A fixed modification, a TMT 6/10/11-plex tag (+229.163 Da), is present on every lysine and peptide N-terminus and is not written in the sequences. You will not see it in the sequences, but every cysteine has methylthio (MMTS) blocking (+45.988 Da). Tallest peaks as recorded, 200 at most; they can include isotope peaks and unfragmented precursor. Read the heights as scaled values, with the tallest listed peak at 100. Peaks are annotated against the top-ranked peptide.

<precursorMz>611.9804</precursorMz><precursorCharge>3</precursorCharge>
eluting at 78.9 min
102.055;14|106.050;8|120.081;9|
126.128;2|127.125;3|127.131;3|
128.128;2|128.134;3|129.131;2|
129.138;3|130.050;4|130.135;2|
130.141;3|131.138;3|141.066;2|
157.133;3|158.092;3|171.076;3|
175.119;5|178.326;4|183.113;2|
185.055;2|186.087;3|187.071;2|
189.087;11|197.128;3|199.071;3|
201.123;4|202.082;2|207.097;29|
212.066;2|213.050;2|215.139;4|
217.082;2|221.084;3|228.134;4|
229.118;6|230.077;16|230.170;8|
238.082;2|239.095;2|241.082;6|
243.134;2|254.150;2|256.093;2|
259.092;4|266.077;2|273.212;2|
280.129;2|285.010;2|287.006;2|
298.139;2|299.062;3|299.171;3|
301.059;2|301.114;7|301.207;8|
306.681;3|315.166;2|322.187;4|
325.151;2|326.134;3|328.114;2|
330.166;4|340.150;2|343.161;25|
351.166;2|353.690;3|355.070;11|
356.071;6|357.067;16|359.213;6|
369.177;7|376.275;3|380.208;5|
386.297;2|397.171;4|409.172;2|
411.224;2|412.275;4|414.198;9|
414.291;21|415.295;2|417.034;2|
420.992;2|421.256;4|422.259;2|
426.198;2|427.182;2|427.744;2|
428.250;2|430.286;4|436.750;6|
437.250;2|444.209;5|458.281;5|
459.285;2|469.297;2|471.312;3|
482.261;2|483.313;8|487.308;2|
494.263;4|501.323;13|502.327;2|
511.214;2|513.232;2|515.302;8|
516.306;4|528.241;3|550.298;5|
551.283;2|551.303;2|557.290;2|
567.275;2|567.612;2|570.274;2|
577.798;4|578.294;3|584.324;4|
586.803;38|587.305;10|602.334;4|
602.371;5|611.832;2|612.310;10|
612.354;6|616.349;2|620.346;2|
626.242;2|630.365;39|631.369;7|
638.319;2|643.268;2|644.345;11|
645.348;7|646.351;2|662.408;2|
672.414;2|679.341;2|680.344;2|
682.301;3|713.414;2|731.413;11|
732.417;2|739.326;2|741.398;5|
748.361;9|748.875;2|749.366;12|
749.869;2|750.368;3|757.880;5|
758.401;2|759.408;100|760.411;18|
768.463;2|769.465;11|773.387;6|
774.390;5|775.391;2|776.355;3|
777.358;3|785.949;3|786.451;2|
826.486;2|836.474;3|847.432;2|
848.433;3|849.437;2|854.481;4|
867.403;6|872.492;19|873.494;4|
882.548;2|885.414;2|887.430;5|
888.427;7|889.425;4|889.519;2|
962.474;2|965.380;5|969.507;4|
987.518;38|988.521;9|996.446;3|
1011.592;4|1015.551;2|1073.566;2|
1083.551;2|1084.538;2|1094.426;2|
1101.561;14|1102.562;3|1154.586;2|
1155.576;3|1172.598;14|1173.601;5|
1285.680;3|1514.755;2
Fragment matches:
  106.050 y1 +S
  207.097 y2 +T
  301.207 b1 +A
  414.291 b2 +I
  501.323 b3 +S
  630.365 b4 +E
  759.408 b5 +E
  872.492 b6 +L
  987.518 b7 +D
  1101.561 b8 +N
  1172.598 b9 +A
  1285.680 b10 +L
  1514.755 b12 +ND
  189.087 y2-H2O
  483.313 b3-H2O
  741.398 b5-H2O
  854.481 b6-H2O
  969.507 b7-H2O
  1083.551 b8-H2O
  1084.538 b8-NH3
  1154.586 b9-H2O
  1155.576 b9-NH3
  273.212 a1
  386.297 a2
  602.371 a4
  731.413 a5
  1073.566 a8
  158.092 int NA-CO
  183.113 int IS-H2O
  186.087 int NA
  197.128 int IT-H2O
  199.071 int SE-H2O
  201.123 int IS
  202.082 int DN-CO
  215.139 int IT
  217.082 int SE
  228.134 int LN
  229.118 int LD
  230.077 int DN
  241.082 int EE-H2O
  243.134 int EL
  259.092 int EE
  299.171 int NAL
  301.114 int DNA
  330.166 int ISE
  343.161 int LDN
  414.198 int LDNA
  444.209 int NDIT
  102.055 imm E
  230.170 cleaved tag
  126.128 reporter
  127.125 reporter
  127.131 reporter
  128.128 reporter
  128.134 reporter
  129.131 reporter
  129.138 reporter
  130.135 reporter
  130.141 reporter
  131.138 reporter
  415.295 b2 13C
  502.327 b3 13C
  631.369 b4 13C
  732.417 a5 13C
  760.411 b5 13C
  873.494 b6 13C
  988.521 b7 13C
  1102.562 b8 13C
  1173.601 b9 13C
Top candidate: AISEELDNALNDITS (almost certain)
Modified residues: only the fixed ones | Chemical formula: C74[13C]4H129N18[15N]O31 | Protein: Tropomyosin beta chain (Tpm2, P58774) | Taxon: Mus musculus | Peptide ends: one end was not made by the enzyme | Residues whose order the peaks leave open: N11-D12

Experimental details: The biological material was derived from Mus musculus. Conditions of this sample: strain: C57BL/6J; material: quadriceps muscle; extract: TiO2 phosphopeptide enrichment (acetyl-lysine flow-through); sex: male; mixed groups: young, aged, aged + Corylin, pooled reference. Proteolytic enzyme: trypsin. Tandem mass spectra were obtained on Orbitrap Fusion Lumos.